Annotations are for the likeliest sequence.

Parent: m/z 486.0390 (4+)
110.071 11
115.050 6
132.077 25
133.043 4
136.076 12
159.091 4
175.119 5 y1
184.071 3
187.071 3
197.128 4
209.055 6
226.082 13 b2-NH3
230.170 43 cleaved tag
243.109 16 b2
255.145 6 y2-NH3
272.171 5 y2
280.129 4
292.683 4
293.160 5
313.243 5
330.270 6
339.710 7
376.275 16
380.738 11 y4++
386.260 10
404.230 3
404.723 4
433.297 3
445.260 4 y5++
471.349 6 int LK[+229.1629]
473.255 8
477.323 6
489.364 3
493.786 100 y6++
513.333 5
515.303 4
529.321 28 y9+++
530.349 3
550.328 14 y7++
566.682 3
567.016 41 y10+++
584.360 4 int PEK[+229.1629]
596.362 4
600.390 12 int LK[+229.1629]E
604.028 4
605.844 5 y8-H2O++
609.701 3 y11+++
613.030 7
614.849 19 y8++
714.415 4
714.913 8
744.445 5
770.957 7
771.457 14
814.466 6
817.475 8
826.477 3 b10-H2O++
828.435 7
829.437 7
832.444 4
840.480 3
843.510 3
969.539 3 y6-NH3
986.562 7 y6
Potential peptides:
1. NQLK[+229.1629]ELPEK[+229.1629]MPR (confidence 99%)
PTMs: a TMT 6/10/11-plex tag on K4 and a TMT 6/10/11-plex tag on K9
Calculated monoisotopic mass: 1940.1283 Da
Matched intensity: 57%
Cleavages seen: 10 of 11
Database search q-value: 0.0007
Protein match: Decorin (Dcn, P28654)
Position in protein: 134-145
Protein's organism: Mus musculus
Observed mass: 1940.127 Da
Order taken from the database: K9-M10

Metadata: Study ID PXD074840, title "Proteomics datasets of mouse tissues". Material from Mus musculus was analysed. Recorded for this sample: strain: C57BL/6N; sex: male and female mixed in TMT set. The protein sample was treated with trypsin for digestion. The measurements used Orbitrap Exploris 240 as the mass spectrometer and HCD for fragmentation.